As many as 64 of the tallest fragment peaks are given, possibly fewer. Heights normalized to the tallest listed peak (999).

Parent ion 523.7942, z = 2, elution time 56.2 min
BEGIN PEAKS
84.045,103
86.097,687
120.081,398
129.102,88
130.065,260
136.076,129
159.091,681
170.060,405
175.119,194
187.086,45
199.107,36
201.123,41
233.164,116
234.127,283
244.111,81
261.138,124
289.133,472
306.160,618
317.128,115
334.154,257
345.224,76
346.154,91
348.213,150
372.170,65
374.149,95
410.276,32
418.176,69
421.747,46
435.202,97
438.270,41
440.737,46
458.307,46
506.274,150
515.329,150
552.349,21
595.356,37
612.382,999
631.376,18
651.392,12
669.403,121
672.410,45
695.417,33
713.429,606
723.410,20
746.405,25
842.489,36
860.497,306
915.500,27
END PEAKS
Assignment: WFTPGIGLR
Chance of being right: 99%
PTMs: none
Molecular formula: C51H75N13O11
Calculated mass: 1045.5709 Da
Share of listed intensity explained: 64%
Neutral mass: 1045.574 Da
Stretches of unproven order: G7-L8
Assigned peaks:
mz,ion
612.382,y6
86.097,immonium L/I
159.091,immonium W
306.160,a2
713.429,y7
120.081,immonium F
860.497,y8
334.154,b2
175.119,y1
348.213,y7-H2O++
515.329,y5
435.202,b3
345.224,y3
458.307,y4
421.747,y8-H2O++
438.270,internal PGIGL
595.356,y6-NH3
842.489,y8-H2O
199.107,internal TP
695.417,y7-H2O

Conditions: Digestion: trypsin. Acquisition instrument: Q Exactive HF.